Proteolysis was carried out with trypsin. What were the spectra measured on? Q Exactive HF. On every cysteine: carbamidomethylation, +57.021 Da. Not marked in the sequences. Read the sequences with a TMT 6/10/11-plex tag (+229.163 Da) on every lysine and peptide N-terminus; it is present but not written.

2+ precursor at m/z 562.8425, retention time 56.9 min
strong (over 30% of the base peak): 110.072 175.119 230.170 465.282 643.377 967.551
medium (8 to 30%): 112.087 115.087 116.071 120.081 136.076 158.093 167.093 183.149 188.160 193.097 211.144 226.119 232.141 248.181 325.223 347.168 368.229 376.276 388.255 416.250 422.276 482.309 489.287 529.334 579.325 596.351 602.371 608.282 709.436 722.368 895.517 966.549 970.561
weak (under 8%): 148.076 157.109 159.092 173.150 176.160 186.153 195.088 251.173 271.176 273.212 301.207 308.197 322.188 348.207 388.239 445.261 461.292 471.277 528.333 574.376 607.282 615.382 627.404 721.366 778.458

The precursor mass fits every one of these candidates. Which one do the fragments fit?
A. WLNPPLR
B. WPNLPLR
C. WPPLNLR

The peptide is WLNPPLR (A). In terms of matched b and y ions, the counts are 7 for A, 3 for B and 3 for C.

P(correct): 99%
Interpreted peaks: 175.119 = y1, 482.309 = y4, 596.351 = y5, 709.436 = y6, 416.250 = b1, 529.334 = b2, 643.377 = b3, 157.109 = y1-H2O, 158.093 = y1-NH3, 271.176 = y2-NH3, 368.229 = y3-NH3, 465.282 = y4-NH3, 579.325 = y5-NH3, 388.255 = a1, 615.382 = a3, 308.197 = PPL internal, 112.087 = Imm-R-NH3, 159.092 = Imm-W, 230.170 = whole tag